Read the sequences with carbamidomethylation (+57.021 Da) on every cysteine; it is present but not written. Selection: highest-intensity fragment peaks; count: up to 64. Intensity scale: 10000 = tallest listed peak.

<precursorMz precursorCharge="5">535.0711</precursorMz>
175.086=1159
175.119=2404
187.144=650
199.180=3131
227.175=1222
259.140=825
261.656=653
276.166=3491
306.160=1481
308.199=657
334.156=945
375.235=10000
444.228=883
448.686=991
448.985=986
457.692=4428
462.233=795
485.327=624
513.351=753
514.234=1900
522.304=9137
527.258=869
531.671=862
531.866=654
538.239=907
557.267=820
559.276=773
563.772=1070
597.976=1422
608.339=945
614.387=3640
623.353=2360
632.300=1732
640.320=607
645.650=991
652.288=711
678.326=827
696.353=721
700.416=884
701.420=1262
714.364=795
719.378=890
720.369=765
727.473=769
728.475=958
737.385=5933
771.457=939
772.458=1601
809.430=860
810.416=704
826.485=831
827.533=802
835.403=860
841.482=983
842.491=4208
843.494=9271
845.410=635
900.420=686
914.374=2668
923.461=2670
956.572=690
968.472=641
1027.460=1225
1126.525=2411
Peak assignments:
| m/z | ion |
|---|---|
| 175.119 | y1 |
| 276.166 | y2 |
| 375.235 | y3 |
| 522.304 | y4 |
| 261.656 | y4(2+) |
| 623.353 | y5 |
| 737.385 | y6 |
| 538.239 | b4 |
| 652.288 | b6 |
| 914.374 | b8 |
| 457.692 | b8(2+) |
| 1027.460 | b9 |
| 514.234 | b9(2+) |
| 1126.525 | b10 |
| 563.772 | b10(2+) |
| 632.300 | b11(2+) |
| 645.650 | b17(3+) |
| 259.140 | y2-NH3 |
| 719.378 | y6-H2O |
| 720.369 | y6-NH3 |
| 835.403 | y7-NH3 |
| 696.353 | y12-NH3(2+) |
| 448.686 | b8-H2O(2+) |
| 845.410 | b15-NH3(2+) |
| 531.671 | precursor-NH3(5+) |
| 462.233 | int(NTFV) |
Call: ERHDGGFDLVHIKDSLDNTFVTR
Estimated confidence: 99%
Competing matches: nothing close
Chemical formula: C116H179N35O38
Calculated mass: 2670.3150 Da
Share of listed intensity explained: 53%
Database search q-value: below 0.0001
Protein's organism: Saccharomyces cerevisiae
Precursor neutral mass: 2670.319 Da

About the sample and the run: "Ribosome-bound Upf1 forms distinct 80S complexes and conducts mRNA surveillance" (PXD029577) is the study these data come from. This one is from Saccharomyces cerevisiae. Recorded for this sample: method: Orbitrap Fusion Lumos, C-terminal FLAG tag dataset. Peptides were generated by digestion with trypsin.